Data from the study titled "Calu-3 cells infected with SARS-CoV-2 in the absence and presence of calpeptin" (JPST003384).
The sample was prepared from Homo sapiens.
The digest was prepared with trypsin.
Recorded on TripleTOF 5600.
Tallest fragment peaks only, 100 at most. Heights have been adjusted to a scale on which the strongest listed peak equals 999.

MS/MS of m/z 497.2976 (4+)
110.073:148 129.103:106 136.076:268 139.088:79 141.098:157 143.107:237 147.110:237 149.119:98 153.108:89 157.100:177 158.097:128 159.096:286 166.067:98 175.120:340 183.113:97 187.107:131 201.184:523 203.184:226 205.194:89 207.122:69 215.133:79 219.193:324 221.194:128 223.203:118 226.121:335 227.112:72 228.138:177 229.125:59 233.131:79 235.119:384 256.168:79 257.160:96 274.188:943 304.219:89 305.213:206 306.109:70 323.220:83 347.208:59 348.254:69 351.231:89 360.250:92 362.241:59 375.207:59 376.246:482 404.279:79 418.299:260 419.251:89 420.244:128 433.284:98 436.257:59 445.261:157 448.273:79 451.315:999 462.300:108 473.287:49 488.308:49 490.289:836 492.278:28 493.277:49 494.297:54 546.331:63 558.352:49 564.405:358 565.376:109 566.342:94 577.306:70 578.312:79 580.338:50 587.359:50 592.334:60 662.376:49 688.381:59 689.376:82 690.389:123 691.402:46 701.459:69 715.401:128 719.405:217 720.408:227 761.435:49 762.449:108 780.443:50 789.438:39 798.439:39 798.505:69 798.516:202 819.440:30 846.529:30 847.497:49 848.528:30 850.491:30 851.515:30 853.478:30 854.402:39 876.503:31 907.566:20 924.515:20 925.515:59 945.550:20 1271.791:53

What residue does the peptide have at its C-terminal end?
Lysine (K)

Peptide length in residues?
13 residues long.

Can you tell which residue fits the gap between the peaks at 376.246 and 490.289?
Between the peaks lies a gap of 114.043, matching asparagine (N), for which the residue mass is 114.043.

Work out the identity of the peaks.
451.32 → y_1 +K[+304.2054]
564.41 → y_2 +I
701.46 → y_3 +H
351.23 → y_3^2
798.52 → y_4 +P
473.29 → y_5^2 +F
558.35 → y_7^2 +VA
1271.79 → y_9 +VG
376.25 → b_1 +[+304.2054]-A
490.29 → b_2 +N
715.40 → b_4 +PQ
274.19 → y_2-17^2
853.48 → b_6-18
348.25 → a_1
462.30 → a_2
110.07 → immonium H
305.21 → intact tag

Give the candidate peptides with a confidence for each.
[+304.2054]-ANPQVGVAFPHIK[+304.2054]
Reliability: very strong, 99%

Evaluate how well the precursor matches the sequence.
Theoretical m/z 497.2991; mass error -3.0 ppm.

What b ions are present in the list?
b1, b2 and b4.